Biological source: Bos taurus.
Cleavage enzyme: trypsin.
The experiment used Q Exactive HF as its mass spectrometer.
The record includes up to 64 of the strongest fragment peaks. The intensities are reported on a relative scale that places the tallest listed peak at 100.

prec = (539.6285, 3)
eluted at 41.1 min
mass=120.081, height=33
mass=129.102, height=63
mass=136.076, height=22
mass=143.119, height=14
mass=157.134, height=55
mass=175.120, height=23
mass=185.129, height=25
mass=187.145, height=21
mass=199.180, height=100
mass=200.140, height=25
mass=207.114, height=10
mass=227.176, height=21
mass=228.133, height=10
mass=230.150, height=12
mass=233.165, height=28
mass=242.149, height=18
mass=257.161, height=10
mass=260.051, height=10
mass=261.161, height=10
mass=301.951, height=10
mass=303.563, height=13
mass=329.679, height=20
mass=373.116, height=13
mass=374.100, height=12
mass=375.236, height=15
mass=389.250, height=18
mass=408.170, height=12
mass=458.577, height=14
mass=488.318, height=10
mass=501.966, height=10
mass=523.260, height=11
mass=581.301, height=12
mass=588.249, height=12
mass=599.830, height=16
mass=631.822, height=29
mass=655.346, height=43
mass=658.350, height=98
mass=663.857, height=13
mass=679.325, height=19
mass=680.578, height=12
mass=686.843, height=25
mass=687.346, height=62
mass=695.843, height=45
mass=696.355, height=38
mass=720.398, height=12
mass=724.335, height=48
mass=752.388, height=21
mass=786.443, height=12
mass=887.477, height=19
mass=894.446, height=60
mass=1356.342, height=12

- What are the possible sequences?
  LLQM[+15.9949]DLTKPADISR
P(correct): 99%

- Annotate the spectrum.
  175.12 is y1; 199.18 is a2; 227.18 is b2; 329.68 is y6(2+); 375.24 is y3; 631.82 is y11(2+); 658.35 is y6; 663.86 is y12-CH4SO(2+); 686.84 is y12-H2O(2+); 687.35 is y12-NH3(2+); 695.84 is y12(2+); 720.40 is y13-CH4SO(2+); 752.39 is y13(2+); 786.44 is y7; 887.48 is y8
Probable second peptide in the scan: ALGLSNFNSR, charge 2, m/z 539.79; its peaks: 185.13 is b2; 242.15 is b3; 523.26 is y4; 724.34 is y6; 894.45 is y8